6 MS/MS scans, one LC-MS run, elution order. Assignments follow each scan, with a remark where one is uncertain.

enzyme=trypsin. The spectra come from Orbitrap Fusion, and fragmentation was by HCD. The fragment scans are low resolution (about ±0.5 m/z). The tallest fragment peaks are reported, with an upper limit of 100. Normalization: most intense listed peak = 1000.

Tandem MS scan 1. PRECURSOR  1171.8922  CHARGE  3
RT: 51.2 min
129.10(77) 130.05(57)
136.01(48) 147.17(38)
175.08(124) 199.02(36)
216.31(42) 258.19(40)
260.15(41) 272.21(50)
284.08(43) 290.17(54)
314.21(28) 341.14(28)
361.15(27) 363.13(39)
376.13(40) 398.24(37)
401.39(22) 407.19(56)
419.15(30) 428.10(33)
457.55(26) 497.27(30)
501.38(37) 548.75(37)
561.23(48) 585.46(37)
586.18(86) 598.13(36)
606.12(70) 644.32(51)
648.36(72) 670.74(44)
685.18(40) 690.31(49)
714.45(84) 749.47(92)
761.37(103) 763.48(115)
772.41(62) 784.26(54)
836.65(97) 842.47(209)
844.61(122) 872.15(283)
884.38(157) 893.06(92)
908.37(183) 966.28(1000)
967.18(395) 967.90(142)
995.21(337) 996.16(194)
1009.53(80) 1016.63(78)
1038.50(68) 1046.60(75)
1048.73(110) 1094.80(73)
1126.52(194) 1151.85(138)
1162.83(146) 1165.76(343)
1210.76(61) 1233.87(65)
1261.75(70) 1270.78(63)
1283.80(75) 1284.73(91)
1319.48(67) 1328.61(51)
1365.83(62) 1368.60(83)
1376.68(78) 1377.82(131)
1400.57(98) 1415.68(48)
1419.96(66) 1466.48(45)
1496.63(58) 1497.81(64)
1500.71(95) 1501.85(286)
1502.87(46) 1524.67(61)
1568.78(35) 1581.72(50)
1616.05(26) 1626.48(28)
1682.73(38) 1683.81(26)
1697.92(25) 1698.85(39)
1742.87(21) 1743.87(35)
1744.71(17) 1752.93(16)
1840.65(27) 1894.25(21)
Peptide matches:
1) TRAAGEKPENGVFWESAGEGEYTVADITKEDR at M+1: 0.98
Ions assigned:
136.01,Imm-Y
175.08,y1
258.19,b2
272.21,y2-H2O
290.17,y2
419.15,y3
586.18,b6
648.36,y5
714.45,b7
761.37,y6
763.48,b14-H2O++
772.41,b14++
1046.60,y9
1151.85,y20++
1165.76,parent-H2O+++
1210.76,b12
1283.80,b24++
1376.68,b26++
1400.57,y25++
1496.63,y13
1497.81,y13 iso1
1682.73,y15
1683.81,y15 iso1

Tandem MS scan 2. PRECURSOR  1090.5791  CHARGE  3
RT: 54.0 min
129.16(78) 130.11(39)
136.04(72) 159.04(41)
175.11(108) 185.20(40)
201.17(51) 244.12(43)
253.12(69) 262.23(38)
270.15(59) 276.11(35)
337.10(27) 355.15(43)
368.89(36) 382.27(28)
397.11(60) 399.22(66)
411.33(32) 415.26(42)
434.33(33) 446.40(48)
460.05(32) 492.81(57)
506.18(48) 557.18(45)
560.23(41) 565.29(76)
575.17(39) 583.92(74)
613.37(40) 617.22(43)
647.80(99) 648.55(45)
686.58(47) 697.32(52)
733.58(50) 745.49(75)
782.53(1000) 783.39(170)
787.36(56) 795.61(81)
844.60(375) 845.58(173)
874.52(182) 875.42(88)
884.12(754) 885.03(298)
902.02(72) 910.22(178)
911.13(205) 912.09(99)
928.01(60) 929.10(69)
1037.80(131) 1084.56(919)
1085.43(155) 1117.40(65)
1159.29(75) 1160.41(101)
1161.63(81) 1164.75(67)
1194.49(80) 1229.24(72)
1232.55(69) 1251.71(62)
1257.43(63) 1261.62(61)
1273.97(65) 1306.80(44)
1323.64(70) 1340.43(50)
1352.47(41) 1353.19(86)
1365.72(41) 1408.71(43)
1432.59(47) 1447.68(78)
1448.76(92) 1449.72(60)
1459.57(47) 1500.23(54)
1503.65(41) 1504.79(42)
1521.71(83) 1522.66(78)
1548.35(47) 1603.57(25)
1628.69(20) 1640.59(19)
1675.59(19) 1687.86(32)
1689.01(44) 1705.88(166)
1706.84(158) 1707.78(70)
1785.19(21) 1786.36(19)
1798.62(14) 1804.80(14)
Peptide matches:
1) IREQIARGELKPGDALPTESALQTEFGVSR at M+1: 0.98
Ions assigned:
175.11,y1
244.12,y2-H2O
253.12,b2-NH3
262.23,y2
270.15,b2
382.27,b3-NH3
399.22,b3
434.33,b7++
565.29,y5
647.80,b11++
782.53,b14++ or y22+++
795.61,y23-H2O+++ or y7
844.60,y16-H2O++
874.52,b16++
911.13,y17++
1037.80,b19++
1084.56,parent-H2O+++
1194.49,y11
1323.64,y12
1353.19,b25++
1448.76,b13
1449.72,b13 iso1
1500.23,y28++
1521.71,y14
1522.66,y14 iso1
1687.86,y16-H2O
1705.88,y16
1706.84,y16 iso1

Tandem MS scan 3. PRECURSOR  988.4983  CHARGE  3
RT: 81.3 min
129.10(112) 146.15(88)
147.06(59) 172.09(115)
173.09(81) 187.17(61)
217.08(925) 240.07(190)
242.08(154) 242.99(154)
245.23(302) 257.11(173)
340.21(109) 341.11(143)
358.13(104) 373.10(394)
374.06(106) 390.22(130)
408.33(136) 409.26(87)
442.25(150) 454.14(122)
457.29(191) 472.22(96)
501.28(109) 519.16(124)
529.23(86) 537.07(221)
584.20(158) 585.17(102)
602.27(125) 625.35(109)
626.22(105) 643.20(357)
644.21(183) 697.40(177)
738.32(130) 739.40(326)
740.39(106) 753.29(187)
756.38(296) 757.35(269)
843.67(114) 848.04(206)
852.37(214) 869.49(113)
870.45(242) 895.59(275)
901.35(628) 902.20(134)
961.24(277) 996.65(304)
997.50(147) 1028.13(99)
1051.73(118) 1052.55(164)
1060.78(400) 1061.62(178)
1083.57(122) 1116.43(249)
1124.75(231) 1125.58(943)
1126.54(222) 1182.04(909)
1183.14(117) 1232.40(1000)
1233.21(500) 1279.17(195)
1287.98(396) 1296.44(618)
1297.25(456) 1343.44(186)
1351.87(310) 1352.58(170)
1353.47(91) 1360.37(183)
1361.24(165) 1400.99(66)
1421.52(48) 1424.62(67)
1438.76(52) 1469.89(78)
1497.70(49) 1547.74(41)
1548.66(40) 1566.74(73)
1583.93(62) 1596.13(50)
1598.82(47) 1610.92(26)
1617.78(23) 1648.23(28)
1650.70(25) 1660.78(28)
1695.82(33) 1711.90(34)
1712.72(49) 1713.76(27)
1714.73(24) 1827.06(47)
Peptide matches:
1) MLQQTIEQALLEQGRITEKTN[Deamidated]QNFE: 0.85
Ions assigned:
187.17,b3++
217.08,a2
245.23,b2
373.10,b3
374.06,b3 iso1
501.28,b4
519.16,y4-H2O
537.07,y4
584.20,b5-H2O
602.27,b5
697.40,b6-H2O
753.29,y6
848.04,y14++
870.45,b15++
895.59,y15-H2O++
961.24,y16++
996.65,y17++
1060.78,y18++
1182.04,y20++
1232.40,y21++
1296.44,y22++
1360.37,y23++
1547.74,y13-H2O
1566.74,b14-NH3
1583.93,b14

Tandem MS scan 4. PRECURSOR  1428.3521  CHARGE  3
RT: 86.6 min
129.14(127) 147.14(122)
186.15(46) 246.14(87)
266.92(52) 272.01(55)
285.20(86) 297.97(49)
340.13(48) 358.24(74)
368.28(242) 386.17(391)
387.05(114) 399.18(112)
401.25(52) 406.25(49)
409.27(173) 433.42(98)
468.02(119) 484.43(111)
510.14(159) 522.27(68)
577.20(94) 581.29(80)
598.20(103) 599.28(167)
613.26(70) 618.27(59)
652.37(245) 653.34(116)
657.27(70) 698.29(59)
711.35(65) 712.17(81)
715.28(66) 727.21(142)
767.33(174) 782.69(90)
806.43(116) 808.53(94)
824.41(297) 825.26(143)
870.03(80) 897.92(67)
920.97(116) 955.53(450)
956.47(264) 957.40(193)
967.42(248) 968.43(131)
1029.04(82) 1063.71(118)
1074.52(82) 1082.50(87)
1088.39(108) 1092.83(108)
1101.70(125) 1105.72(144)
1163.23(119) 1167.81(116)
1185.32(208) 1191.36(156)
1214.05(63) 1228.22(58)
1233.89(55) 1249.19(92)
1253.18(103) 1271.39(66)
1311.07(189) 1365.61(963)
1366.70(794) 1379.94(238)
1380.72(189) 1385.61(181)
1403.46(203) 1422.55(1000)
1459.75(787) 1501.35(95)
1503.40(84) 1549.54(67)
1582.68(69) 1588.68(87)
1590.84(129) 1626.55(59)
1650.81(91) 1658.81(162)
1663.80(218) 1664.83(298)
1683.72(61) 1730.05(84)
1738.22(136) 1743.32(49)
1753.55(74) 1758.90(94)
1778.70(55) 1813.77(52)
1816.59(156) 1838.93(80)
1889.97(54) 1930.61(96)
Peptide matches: unidentified

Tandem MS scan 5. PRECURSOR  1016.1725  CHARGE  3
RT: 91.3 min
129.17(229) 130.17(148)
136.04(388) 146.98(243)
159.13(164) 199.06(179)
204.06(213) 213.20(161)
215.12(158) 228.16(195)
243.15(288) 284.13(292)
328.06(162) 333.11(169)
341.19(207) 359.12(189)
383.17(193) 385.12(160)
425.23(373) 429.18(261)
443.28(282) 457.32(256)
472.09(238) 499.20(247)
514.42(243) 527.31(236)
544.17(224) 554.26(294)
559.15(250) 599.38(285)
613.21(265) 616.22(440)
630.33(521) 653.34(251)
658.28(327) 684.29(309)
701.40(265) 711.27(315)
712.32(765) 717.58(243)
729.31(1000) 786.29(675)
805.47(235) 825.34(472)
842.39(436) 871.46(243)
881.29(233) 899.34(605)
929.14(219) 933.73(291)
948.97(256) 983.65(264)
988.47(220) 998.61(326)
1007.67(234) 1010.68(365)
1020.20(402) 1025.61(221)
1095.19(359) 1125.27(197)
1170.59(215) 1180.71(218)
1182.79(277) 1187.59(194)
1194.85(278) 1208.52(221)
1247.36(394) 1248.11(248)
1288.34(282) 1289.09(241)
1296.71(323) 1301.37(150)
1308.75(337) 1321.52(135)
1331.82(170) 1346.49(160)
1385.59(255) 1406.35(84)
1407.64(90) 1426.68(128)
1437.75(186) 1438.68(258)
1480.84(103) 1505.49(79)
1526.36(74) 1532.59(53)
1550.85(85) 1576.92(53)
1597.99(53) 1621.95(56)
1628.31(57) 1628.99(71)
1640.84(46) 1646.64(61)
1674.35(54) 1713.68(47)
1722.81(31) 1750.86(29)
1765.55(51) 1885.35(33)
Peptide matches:
1) GNYHSVSITIN[Deamidated]ATHIEQVETLYEELGK: 0.95
Ions assigned:
129.17,y1-H2O
136.04,Imm-Y
146.98,y1
204.06,y2
429.18,y4-NH3
472.09,b4
559.15,b5
658.28,b6
805.47,b15++
983.65,b18++
988.47,y17++
1095.19,y19++
1170.59,b11-NH3
1180.71,y10
1187.59,b11
1288.34,y23++
1301.37,b23++
1308.75,y11
1437.75,y12
1438.68,y25++
1550.85,y13

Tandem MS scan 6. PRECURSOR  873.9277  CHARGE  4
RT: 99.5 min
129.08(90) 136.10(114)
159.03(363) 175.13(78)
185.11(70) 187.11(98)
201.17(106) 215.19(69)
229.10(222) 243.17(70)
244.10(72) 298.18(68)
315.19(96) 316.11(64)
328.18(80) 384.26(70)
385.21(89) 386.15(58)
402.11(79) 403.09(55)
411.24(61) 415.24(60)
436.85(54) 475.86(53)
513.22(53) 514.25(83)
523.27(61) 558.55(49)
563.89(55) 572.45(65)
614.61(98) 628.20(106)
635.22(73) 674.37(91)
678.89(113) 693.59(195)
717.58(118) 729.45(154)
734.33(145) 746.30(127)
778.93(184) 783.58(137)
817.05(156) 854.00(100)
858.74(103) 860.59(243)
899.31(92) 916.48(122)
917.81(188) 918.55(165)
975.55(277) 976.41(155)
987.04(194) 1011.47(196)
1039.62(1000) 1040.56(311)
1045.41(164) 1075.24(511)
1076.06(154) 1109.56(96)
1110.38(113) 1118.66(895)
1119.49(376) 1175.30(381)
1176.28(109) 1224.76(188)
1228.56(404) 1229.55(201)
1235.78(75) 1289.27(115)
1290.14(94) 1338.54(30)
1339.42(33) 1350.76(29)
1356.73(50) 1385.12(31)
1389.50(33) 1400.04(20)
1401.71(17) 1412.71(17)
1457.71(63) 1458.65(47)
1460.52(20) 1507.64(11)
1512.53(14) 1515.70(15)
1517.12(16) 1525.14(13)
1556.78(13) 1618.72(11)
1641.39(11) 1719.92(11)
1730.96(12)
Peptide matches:
1) ESWQDK[Carbamyl]VEVLSAGADDYVTKPFHIEEVMAR: 0.90
Ions assigned:
136.10,Imm-Y
159.03,Imm-W
175.13,y1
229.10,y2-NH3
385.21,b3-H2O
513.22,b4-H2O
514.25,b4-NH3 or b8-H2O++
523.27,b8++
628.20,b5-H2O
674.37,y17+++
678.89,y11++
693.59,y18+++
729.45,y12++
734.33,y6
746.30,y20+++
778.93,y13++
817.05,y22+++ or b6
860.59,y14++
899.31,b7-NH3
916.48,b7
917.81,y15++
975.55,y16++
1011.47,y17++
1039.62,y18++
1045.41,b8
1075.24,y19++
1109.56,y20-H2O++
1118.66,y20++
1175.30,y21++
1224.76,y22++
1228.56,y10
1229.55,y10 iso1
1289.27,y23++
1356.73,y11
1457.71,y12
1458.65,y12 iso1
1556.78,y13
1719.92,y14